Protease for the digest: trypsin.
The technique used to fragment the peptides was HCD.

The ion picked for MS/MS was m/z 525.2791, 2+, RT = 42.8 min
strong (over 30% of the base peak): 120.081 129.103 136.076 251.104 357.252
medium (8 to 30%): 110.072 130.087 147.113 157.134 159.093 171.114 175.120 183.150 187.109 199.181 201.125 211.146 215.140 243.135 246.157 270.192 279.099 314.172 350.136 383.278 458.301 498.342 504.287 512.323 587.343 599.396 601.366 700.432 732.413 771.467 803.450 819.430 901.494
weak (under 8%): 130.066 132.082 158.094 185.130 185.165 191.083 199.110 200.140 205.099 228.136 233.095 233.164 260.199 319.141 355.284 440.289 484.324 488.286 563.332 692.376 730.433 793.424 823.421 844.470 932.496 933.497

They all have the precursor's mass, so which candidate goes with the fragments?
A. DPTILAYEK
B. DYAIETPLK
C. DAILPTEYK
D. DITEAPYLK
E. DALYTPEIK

Result: B, DYAIETPLK. Matching the b and y ions to the spectrum gives 1 for A, 9 for B, 1 for C, 2 for D and 3 for E.

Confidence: 0.99
Peak identities: 129.103: y1-H2O | 130.087: y1-NH3 | 136.076: Y immonium | 147.113: y1 | 251.104: a2 | 260.199: y2 | 279.099: b2 | 314.172: AIE internal | 350.136: b3 | 357.252: y3 | 440.289: y4-H2O | 458.301: y4 | 587.343: y5 | 700.432: y6 | 771.467: y7
Looks chimeric with: FGNMTPLLR (2+, m/z 524.78): 175.120: y1 | 205.099: b2 | 319.141: b3 | 498.342: y4 | 730.433: y6 | 844.470: y7 | 901.494: y8